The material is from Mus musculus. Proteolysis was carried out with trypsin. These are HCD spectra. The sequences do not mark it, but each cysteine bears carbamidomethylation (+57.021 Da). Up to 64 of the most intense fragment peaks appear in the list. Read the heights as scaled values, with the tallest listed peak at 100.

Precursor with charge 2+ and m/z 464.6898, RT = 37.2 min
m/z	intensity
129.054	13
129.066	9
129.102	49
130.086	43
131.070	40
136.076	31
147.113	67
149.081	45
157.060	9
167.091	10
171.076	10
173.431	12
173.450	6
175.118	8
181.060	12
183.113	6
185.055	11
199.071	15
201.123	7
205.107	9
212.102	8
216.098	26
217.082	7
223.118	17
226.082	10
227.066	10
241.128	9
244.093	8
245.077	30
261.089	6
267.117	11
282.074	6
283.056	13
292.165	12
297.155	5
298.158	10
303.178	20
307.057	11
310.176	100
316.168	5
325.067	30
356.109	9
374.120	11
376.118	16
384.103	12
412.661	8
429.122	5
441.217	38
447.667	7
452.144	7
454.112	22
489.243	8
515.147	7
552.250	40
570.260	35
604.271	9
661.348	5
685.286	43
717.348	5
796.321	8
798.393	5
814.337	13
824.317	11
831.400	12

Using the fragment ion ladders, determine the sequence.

Precursor m/z 464.6898, charge 2+, neutral mass 927.365 Da.

y ions: C-terminus first, starting mass water plus a proton (19.018):
y1 147.113: +128.095 = K
y2 310.176: +163.063 = Y
y3 441.217: +131.041 = M
y4 570.260: +129.043 = E
y5 685.286: +115.026 = D
y6 814.337: +129.051 = E
Subtract the last y ion from the whole peptide (MH+): 114.04 = N

We match the spectrum to NEDEMYK, calculated mass 927.364 Da.

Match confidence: 99%
Fragment annotation: 147.11 = y1 | 310.18 = y2 | 441.22 = y3 | 570.26 = y4 | 685.29 = y5 | 814.34 = y6 | 244.09 = b2 | 129.10 = y1-H2O | 130.09 = y1-NH3 | 292.17 = y2-H2O | 552.25 = y4-H2O | 796.32 = y6-H2O | 226.08 = b2-H2O | 227.07 = b2-NH3 | 216.10 = a2 | 217.08 = int ED-CO | 245.08 = int ED | 261.09 = int EM | 356.11 = int EDE-H2O | 374.12 = int EDE | 376.12 = int DEM | 136.08 = imm(Y)